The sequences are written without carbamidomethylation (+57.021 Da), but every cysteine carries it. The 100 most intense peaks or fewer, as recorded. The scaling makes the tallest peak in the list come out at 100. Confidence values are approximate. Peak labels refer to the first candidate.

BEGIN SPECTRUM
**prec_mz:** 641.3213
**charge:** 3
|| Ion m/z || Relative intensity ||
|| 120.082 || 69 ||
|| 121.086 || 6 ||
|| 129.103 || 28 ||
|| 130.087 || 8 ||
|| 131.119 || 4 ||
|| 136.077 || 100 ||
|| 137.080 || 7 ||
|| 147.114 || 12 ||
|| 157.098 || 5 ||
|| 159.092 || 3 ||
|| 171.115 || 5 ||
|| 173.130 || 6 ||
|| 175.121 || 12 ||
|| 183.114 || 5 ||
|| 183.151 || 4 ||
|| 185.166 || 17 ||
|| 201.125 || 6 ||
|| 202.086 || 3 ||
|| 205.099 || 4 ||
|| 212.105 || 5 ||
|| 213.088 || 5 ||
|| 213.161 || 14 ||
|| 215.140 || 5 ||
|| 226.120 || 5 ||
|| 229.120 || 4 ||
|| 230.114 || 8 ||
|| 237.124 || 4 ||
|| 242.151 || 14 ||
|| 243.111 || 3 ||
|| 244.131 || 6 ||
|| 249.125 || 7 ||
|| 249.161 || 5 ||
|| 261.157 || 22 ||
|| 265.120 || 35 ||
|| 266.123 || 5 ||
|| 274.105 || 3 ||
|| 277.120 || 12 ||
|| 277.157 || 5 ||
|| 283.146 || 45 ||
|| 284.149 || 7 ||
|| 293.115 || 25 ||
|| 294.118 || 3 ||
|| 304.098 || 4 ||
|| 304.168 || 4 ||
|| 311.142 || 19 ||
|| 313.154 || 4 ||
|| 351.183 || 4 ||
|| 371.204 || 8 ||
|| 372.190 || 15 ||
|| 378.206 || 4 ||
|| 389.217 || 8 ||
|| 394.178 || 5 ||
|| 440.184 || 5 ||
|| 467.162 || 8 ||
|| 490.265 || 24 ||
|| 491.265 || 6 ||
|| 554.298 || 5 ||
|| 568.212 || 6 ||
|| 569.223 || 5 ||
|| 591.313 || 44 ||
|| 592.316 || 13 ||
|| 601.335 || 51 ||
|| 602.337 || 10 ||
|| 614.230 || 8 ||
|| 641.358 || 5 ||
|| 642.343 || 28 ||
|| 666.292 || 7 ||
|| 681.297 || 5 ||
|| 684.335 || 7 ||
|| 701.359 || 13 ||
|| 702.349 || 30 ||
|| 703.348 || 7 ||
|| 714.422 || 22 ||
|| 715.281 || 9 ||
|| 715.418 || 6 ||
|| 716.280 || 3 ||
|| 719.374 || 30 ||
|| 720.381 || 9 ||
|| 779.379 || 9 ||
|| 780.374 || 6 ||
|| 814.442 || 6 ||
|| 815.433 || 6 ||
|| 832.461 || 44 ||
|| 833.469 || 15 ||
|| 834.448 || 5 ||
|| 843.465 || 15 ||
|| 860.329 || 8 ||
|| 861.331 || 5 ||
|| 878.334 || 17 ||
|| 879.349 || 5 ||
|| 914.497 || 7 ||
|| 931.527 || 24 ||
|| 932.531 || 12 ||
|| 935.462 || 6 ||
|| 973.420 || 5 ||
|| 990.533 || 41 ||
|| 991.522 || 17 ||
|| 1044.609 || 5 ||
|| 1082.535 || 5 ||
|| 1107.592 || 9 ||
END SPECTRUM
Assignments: y1 +K (147.114), y2 +N (261.157), y3 +Q (389.217), y4 +T (490.265), y5 +T (591.313), y6 +Q (719.374), y7 +L (832.461), y8 +V (931.527), y9 +I (1044.609), b2 +FY (311.142), b5 +MGD (614.230), b6 +T (715.281), y1-18 (129.103), y1-17 (130.087), y2-17 (244.131), y3-18 (371.204), y3-17 (372.190), y4-17(2+) (237.124), y6-18 (701.359), y6-17 (702.349), y6-18(2+) (351.183), y7-18 (814.442), y7-17 (815.433), y8-17 (914.497), b7-18 (860.329), b8-18 (973.420), a2 (283.146), int. IV-28 (185.166), int. QT-18 (212.105), int. IV (213.161), int. QT (230.114), int. LQ (242.151), int. QN (243.111), int. YI-28 (249.161), int. TY (265.120), int. GDT (274.105), int. YI (277.157), int. MGD (304.098), int. TYI (378.206), int. YMGD (467.162), imm(F) (120.082), imm(Y) (136.077), imm(F) 13C (121.086), imm(Y) 13C (137.080), int. TY 13C (266.123), a2 13C (284.149), y4 13C (491.265), y5 13C (592.316), y6-17 13C (703.348), b6 13C (716.280), y6 13C (720.381), y7 13C (833.469), b7-18 13C (861.331), y8 13C (932.531)
Candidate: FYMGDTYIVLQTTQNK
Assignment confidence: confident
PTMs: none | Calculated mass: 1920.9292 Da | Error: +6.7 ppm | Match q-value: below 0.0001

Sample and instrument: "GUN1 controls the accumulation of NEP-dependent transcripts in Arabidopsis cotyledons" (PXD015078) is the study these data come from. Organism(s): Arabidopsis thaliana. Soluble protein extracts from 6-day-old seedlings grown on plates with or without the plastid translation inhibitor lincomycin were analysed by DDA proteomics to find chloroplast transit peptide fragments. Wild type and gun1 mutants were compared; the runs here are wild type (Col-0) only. Sample details: strain: Col-0; genotype: wild type; material: seedlings (cotyledons); treatment: lincomycin; time: 6 days after sowing; extract: soluble protein fraction. The digestion used trypsin. MS instrument: Q Exactive.